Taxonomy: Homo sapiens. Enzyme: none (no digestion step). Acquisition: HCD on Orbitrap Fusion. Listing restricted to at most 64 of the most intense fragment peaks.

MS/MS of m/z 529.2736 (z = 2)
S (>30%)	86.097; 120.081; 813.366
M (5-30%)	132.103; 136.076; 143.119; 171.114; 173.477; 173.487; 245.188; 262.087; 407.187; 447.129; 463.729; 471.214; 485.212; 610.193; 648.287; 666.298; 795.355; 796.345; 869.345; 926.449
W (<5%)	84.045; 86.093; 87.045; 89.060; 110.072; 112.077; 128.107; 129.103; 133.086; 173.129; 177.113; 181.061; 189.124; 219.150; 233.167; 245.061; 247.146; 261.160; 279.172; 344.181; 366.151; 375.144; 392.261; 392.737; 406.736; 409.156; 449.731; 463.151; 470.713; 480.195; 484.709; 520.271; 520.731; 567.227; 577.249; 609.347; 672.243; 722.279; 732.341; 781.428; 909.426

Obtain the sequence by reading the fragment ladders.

Given a precursor m/z of 529.2736 and a charge of 2+, the neutral mass equals 1056.533 Da.

Take water plus a proton (19.018) as the start and read the y series from the C-terminus:
y1 132.103: +113.085 = L/I
y2 245.188: +113.085 = L/I
y3 392.261: +147.073 = F
Interval from the last y ion to the full peptide (MH+): 665.28 = a gap of unknown composition

For the b series, read from the N-terminus and start from a proton (1.007):
b2 262.087: +261.080 = tentatively M(+15.99) + N, order unknown
b3 409.156: +147.069 = F
b4 480.195: +71.039 = A
b5 567.227: +87.032 = S
b6 666.298: +99.071 = V
b7 813.366: +147.068 = F
b8 926.449: +113.083 = L/I
Difference between MH+ less water and the last b ion: 113.08 = L/I

Sequence with mass gaps: (261.080 Da)FASVFLL. L stands for leucine or isoleucine, which have the same mass.

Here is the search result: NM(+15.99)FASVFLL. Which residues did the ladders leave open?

Gap 261.080 -> NM(+15.99) (261.078)
Peptide mass: 1056.531 Da (calculated).

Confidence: 0.99
Peaks accounted for: immonium L/I 86.097 | immonium F 120.081 | b7 813.366 | y1 132.103 | y2 245.188 | b2 262.087 | b6-H2O 648.287 | b7-H2O 795.355 | b8 926.449 | b7-NH3 796.345 | b6 666.298 | b4 480.195 | b3 409.156 | b8-NH3 909.426 | prec-H2O++ 520.271 | b5 567.227 | int. M(+15.99)FA 366.151 | b2-NH3 245.061 | int. FL 261.160 | int. VF-CO 219.150 | int. VF 247.146 | int. FL-CO 233.167 | y3 392.261